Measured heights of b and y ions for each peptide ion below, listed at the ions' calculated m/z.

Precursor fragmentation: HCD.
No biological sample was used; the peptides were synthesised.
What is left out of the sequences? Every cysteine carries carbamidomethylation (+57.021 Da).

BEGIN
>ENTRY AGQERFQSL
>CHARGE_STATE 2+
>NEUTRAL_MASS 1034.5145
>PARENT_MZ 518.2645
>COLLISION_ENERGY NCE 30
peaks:
mz:129.066, intensity:30, assignment:b2
mz:132.102, intensity:36, assignment:y1
mz:219.134, intensity:98, assignment:y2
mz:257.124, intensity:12, assignment:b3
mz:409.201, intensity:31, assignment:b7²⁺
mz:452.717, intensity:12, assignment:b8²⁺
mz:542.268, intensity:14, assignment:b5
mz:650.362, intensity:19, assignment:y5
mz:689.337, intensity:34, assignment:b6
mz:779.405, intensity:41, assignment:y6
mz:817.395, intensity:100, assignment:b7
mz:904.427, intensity:27, assignment:b8
mz:964.485, intensity:22, assignment:y8
END

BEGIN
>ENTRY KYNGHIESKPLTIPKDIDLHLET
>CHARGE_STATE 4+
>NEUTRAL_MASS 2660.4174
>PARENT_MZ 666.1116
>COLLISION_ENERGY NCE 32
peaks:
mz:120.066, intensity:55, assignment:y1
mz:136.074, intensity:81, assignment:Imm-Y
mz:249.108, intensity:10, assignment:y2
mz:292.166, intensity:16, assignment:b2
mz:300.648, intensity:32, assignment:b5²⁺
mz:357.190, intensity:10, assignment:b6²⁺
mz:362.192, intensity:16, assignment:y3
mz:421.711, intensity:32, assignment:b7²⁺
mz:423.231, intensity:6, assignment:b11³⁺
mz:456.914, intensity:6, assignment:b12³⁺
mz:465.227, intensity:13, assignment:b8²⁺
mz:494.609, intensity:13, assignment:b13³⁺
mz:499.251, intensity:35, assignment:y4
mz:529.275, intensity:61, assignment:b9²⁺
mz:535.635, intensity:10, assignment:y14³⁺
mz:542.288, intensity:10, assignment:y9²⁺
mz:577.801, intensity:13, assignment:b10²⁺
mz:590.814, intensity:100, assignment:y10²⁺
mz:600.289, intensity:74, assignment:b5
mz:607.344, intensity:10, assignment:y16³⁺
mz:608.000, intensity:23, assignment:b16³⁺
mz:612.335, intensity:45, assignment:y5
mz:634.343, intensity:42, assignment:b11²⁺
mz:645.695, intensity:10, assignment:b17³⁺
mz:647.356, intensity:6, assignment:y11²⁺
mz:650.358, intensity:10, assignment:y17³⁺
mz:684.037, intensity:39, assignment:b18³⁺
mz:684.867, intensity:42, assignment:b12²⁺
mz:713.373, intensity:45, assignment:b6
mz:721.732, intensity:26, assignment:b19³⁺
mz:741.409, intensity:68, assignment:b13²⁺
mz:752.746, intensity:23, assignment:y20³⁺
mz:767.418, intensity:35, assignment:b20³⁺
mz:790.760, intensity:13, assignment:y21³⁺
mz:802.948, intensity:35, assignment:y14²⁺
mz:842.416, intensity:39, assignment:b7
mz:845.115, intensity:26, assignment:y22³⁺
mz:911.497, intensity:16, assignment:b16²⁺
mz:929.448, intensity:26, assignment:b8
mz:955.473, intensity:26, assignment:y8
mz:1025.552, intensity:10, assignment:b18²⁺
mz:1057.542, intensity:26, assignment:b9
mz:1082.094, intensity:13, assignment:b19²⁺
mz:1083.568, intensity:13, assignment:y9
mz:1180.621, intensity:42, assignment:y10
END

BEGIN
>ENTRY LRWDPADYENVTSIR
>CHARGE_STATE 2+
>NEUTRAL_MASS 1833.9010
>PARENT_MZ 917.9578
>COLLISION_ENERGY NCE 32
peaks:
mz:175.119, intensity:11, assignment:y1
mz:270.192, intensity:7, assignment:b2
mz:571.299, intensity:100, assignment:b4
mz:689.394, intensity:7, assignment:y6
mz:854.416, intensity:32, assignment:b7
mz:981.500, intensity:39, assignment:y8
mz:1146.521, intensity:4, assignment:b9
mz:1264.617, intensity:75, assignment:y11
END

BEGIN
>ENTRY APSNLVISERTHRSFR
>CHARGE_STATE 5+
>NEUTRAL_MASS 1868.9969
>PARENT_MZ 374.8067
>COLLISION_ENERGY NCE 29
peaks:
mz:169.097, intensity:2, assignment:b2
mz:175.119, intensity:3, assignment:y1
mz:256.129, intensity:1, assignment:b3
mz:320.514, intensity:4, assignment:y7³⁺
mz:351.693, intensity:2, assignment:y5²⁺
mz:370.172, intensity:11, assignment:b4
mz:392.539, intensity:18, assignment:y9³⁺
mz:402.217, intensity:2, assignment:y6²⁺
mz:409.219, intensity:2, assignment:y3
mz:430.234, intensity:100, assignment:y10³⁺
mz:463.257, intensity:18, assignment:y11³⁺
mz:483.256, intensity:11, assignment:b5
mz:500.951, intensity:1, assignment:y12³⁺
mz:567.976, intensity:2, assignment:y14³⁺
mz:588.305, intensity:2, assignment:y9²⁺
END

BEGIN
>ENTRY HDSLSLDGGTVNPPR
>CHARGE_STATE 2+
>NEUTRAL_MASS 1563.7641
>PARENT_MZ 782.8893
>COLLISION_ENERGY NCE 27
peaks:
mz:175.119, intensity:3, assignment:y1
mz:253.093, intensity:100, assignment:b2
mz:272.172, intensity:5, assignment:y2
mz:340.125, intensity:23, assignment:b3
mz:369.224, intensity:55, assignment:y3
mz:453.209, intensity:31, assignment:b4
mz:483.267, intensity:18, assignment:y4
mz:540.241, intensity:18, assignment:b5
mz:582.336, intensity:3, assignment:y5
mz:653.325, intensity:19, assignment:b6
mz:683.383, intensity:3, assignment:y6
mz:740.405, intensity:13, assignment:y7
mz:768.352, intensity:53, assignment:b7
mz:797.426, intensity:78, assignment:y8
mz:825.374, intensity:3, assignment:b8
mz:882.395, intensity:2, assignment:b9
mz:912.453, intensity:63, assignment:y9
mz:983.443, intensity:3, assignment:b10
mz:1025.537, intensity:33, assignment:y10
mz:1082.511, intensity:10, assignment:b11
mz:1112.569, intensity:63, assignment:y11
mz:1196.554, intensity:39, assignment:b12
mz:1225.654, intensity:21, assignment:y12
mz:1312.686, intensity:76, assignment:y13
mz:1427.713, intensity:26, assignment:y14
END

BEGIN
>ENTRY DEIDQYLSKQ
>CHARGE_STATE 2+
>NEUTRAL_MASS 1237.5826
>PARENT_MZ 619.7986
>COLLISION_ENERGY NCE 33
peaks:
mz:147.076, intensity:54, assignment:y1
mz:245.077, intensity:100, assignment:b2
mz:275.171, intensity:32, assignment:y2
mz:358.161, intensity:9, assignment:b3
mz:362.203, intensity:47, assignment:y3
mz:473.188, intensity:7, assignment:b4
mz:475.287, intensity:20, assignment:y4
mz:497.764, intensity:1, assignment:y8²⁺
mz:601.246, intensity:4, assignment:b5
mz:638.351, intensity:17, assignment:y5
mz:764.310, intensity:5, assignment:b6
mz:766.409, intensity:9, assignment:y6
mz:877.394, intensity:1, assignment:b7
mz:881.436, intensity:28, assignment:y7
mz:994.520, intensity:11, assignment:y8
END

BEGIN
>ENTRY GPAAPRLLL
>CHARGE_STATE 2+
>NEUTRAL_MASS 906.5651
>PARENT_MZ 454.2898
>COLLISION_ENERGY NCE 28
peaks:
mz:132.102, intensity:6, assignment:y1
mz:155.081, intensity:29, assignment:b2
mz:226.119, intensity:37, assignment:b3
mz:245.186, intensity:2, assignment:y2
mz:297.156, intensity:19, assignment:b4
mz:306.216, intensity:2, assignment:y5²⁺
mz:332.200, intensity:2, assignment:b7²⁺
mz:388.742, intensity:2, assignment:b8²⁺
mz:425.779, intensity:17, assignment:y8²⁺
mz:514.371, intensity:1, assignment:y4
mz:550.310, intensity:1, assignment:b6
mz:611.424, intensity:100, assignment:y5
mz:663.394, intensity:4, assignment:b7
mz:682.461, intensity:43, assignment:y6
mz:753.498, intensity:71, assignment:y7
mz:776.478, intensity:5, assignment:b8
END

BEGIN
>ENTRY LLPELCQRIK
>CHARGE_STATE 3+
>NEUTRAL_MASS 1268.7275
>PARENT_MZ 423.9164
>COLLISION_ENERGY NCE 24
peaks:
mz:227.175, intensity:8, assignment:b2
mz:409.239, intensity:2, assignment:y6²⁺
mz:473.761, intensity:3, assignment:y7²⁺
mz:522.287, intensity:100, assignment:y8²⁺
mz:578.829, intensity:2, assignment:y9²⁺
mz:704.387, intensity:2, assignment:y5
mz:817.471, intensity:5, assignment:y6
mz:946.514, intensity:2, assignment:y7
END

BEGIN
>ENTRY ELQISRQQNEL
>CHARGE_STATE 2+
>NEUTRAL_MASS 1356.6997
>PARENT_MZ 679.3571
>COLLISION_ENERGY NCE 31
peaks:
mz:132.102, intensity:10, assignment:y1
mz:243.134, intensity:39, assignment:b2
mz:371.193, intensity:29, assignment:b3
mz:549.289, intensity:19, assignment:b9²⁺
mz:727.410, intensity:20, assignment:b6
mz:787.406, intensity:19, assignment:y6
mz:855.468, intensity:17, assignment:b7
mz:874.438, intensity:100, assignment:y7
mz:983.527, intensity:21, assignment:b8
mz:987.522, intensity:70, assignment:y8
mz:1097.570, intensity:14, assignment:b9
mz:1115.580, intensity:41, assignment:y9
END

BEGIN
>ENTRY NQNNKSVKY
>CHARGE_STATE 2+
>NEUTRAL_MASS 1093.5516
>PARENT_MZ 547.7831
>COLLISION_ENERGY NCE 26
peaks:
mz:182.081, intensity:100, assignment:y1
mz:243.109, intensity:40, assignment:b2
mz:310.176, intensity:60, assignment:y2
mz:357.152, intensity:3, assignment:b3
mz:409.245, intensity:7, assignment:y3
mz:426.732, intensity:3, assignment:y7²⁺
mz:457.246, intensity:54, assignment:b8²⁺
mz:471.195, intensity:5, assignment:b4
mz:490.762, intensity:25, assignment:y8²⁺
mz:496.277, intensity:21, assignment:y4
mz:599.290, intensity:4, assignment:b5
mz:624.372, intensity:7, assignment:y5
mz:686.322, intensity:12, assignment:b6
mz:738.414, intensity:10, assignment:y6
mz:785.390, intensity:99, assignment:b7
mz:852.457, intensity:55, assignment:y7
mz:913.485, intensity:33, assignment:b8
mz:980.516, intensity:8, assignment:y8
END

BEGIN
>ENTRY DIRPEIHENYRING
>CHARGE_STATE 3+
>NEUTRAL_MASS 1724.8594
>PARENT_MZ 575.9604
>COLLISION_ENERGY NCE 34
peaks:
mz:190.082, intensity:5, assignment:y2
mz:229.118, intensity:8, assignment:b2
mz:385.219, intensity:11, assignment:b3
mz:431.233, intensity:29, assignment:b7²⁺
mz:495.754, intensity:13, assignment:b8²⁺
mz:501.741, intensity:45, assignment:y8²⁺
mz:552.775, intensity:12, assignment:b9²⁺
mz:558.283, intensity:25, assignment:y9²⁺
mz:611.315, intensity:96, assignment:b5
mz:622.331, intensity:22, assignment:y5
mz:634.307, intensity:9, assignment:b10²⁺
mz:671.331, intensity:15, assignment:y11²⁺
mz:724.399, intensity:99, assignment:b6
mz:736.374, intensity:64, assignment:y6
mz:749.381, intensity:5, assignment:y12²⁺
mz:861.458, intensity:7, assignment:b7
mz:865.416, intensity:100, assignment:y7
mz:1002.475, intensity:13, assignment:y8
END

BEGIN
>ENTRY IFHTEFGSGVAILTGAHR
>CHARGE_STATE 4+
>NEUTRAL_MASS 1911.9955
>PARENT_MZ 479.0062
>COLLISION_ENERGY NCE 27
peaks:
mz:175.119, intensity:11, assignment:y1
mz:220.622, intensity:5, assignment:y4²⁺
mz:261.160, intensity:14, assignment:b2
mz:271.146, intensity:20, assignment:y5²⁺
mz:312.178, intensity:6, assignment:y2
mz:313.191, intensity:3, assignment:y9³⁺
mz:314.658, intensity:8, assignment:b5²⁺
mz:327.688, intensity:28, assignment:y6²⁺
mz:383.215, intensity:6, assignment:y3
mz:384.230, intensity:11, assignment:y7²⁺
mz:398.219, intensity:7, assignment:b3
mz:419.748, intensity:39, assignment:y8²⁺
mz:429.239, intensity:2, assignment:y13³⁺
mz:440.236, intensity:56, assignment:y4
mz:469.283, intensity:7, assignment:y9²⁺
mz:488.730, intensity:6, assignment:b9²⁺
mz:497.793, intensity:22, assignment:y10²⁺
mz:499.266, intensity:5, assignment:b4
mz:538.264, intensity:10, assignment:b10²⁺
mz:541.284, intensity:100, assignment:y5
mz:569.820, intensity:17, assignment:y12²⁺
mz:573.783, intensity:11, assignment:b11²⁺
mz:600.644, intensity:7, assignment:y17³⁺
mz:628.309, intensity:16, assignment:b5
mz:630.325, intensity:3, assignment:b12²⁺
mz:643.354, intensity:6, assignment:y13²⁺
mz:654.368, intensity:72, assignment:y6
mz:758.399, intensity:2, assignment:y15²⁺
mz:767.452, intensity:17, assignment:y7
mz:775.377, intensity:7, assignment:b6
mz:832.399, intensity:11, assignment:b7
mz:838.489, intensity:19, assignment:y8
mz:919.431, intensity:3, assignment:b8
mz:976.452, intensity:21, assignment:b9
mz:1075.521, intensity:6, assignment:b10
mz:1146.558, intensity:13, assignment:b11
mz:1259.642, intensity:3, assignment:b12
END